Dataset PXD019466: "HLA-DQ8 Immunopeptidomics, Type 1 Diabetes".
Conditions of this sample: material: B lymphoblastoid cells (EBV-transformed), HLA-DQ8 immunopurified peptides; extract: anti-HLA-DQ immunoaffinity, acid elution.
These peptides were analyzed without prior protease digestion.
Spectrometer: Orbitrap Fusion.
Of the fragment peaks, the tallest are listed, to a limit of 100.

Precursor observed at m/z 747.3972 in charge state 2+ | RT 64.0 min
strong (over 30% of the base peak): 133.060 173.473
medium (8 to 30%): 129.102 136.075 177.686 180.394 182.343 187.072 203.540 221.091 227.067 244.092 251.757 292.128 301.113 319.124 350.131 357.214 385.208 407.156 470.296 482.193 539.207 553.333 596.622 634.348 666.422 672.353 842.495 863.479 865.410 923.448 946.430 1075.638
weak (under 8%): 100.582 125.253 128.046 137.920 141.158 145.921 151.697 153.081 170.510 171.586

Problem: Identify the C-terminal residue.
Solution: Asparagine (N).

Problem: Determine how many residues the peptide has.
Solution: 14 residues long.

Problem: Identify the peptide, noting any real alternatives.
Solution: {"LKDITLGTLGYGEN": "99%"}

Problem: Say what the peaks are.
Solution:
y1 133.060
imm(Y) 136.075
int. GE 187.072
int. GY 221.091
y2-H2O 244.092
y3-H2O 301.113
y3 319.124
int. YGE 350.131
b3 357.214
int. GYGE 407.156
b4 470.296
y4 482.193
y5 539.207
b5-H2O 553.333
b6-H2O 666.422
b8 842.495
y9 923.448

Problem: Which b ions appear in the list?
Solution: b3, b4 and b8.

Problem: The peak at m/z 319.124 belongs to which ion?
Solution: m/z 319.124: y3, the last 3 residues (GEN), charge 1+.